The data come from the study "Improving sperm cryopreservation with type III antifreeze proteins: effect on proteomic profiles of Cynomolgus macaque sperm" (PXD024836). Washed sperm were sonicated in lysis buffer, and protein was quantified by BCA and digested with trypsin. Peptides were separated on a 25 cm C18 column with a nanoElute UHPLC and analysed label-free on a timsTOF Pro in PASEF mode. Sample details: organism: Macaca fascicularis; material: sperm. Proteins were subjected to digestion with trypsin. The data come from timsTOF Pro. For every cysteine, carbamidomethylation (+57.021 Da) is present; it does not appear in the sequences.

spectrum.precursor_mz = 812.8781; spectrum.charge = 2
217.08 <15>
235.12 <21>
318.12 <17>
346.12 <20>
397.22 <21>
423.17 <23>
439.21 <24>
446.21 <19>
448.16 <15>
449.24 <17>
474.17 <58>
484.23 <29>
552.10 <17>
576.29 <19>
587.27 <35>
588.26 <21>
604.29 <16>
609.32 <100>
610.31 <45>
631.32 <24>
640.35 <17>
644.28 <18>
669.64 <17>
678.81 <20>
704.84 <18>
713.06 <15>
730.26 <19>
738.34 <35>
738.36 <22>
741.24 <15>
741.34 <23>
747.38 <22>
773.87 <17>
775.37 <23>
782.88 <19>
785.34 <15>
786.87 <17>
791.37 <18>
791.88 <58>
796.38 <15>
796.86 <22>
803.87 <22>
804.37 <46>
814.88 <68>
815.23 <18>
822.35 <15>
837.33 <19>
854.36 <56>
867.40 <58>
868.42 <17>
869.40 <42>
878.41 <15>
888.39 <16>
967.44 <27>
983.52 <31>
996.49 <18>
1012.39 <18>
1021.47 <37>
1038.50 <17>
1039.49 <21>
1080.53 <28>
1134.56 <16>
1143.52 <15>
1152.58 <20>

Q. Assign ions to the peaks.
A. {"439.21": "y3", "609.32": "y5", "738.36": "y6", "867.40": "y7", "1038.50": "y8", "576.29": "y9++", "704.84": "y11++", "217.08": "b2", "346.12": "b3", "474.17": "b4", "587.27": "b5", "1021.47": "y8-NH3", "1134.56": "y9-NH3", "631.32": "y10-H2O++", "741.34": "b6-NH3", "869.40": "b7-H2O", "803.87": "precursor-H2O++", "804.37": "precursor-NH3++"}

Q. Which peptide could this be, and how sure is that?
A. SEEQLK[Carbamyl]EEGIEYK
Probability correct: 90%

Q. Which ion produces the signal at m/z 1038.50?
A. For m/z 1038.50, the assignment is y8: the last 8 residues (KEEGIEYK), charge 1+.

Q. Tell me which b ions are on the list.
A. b2, b3, b4 and b5.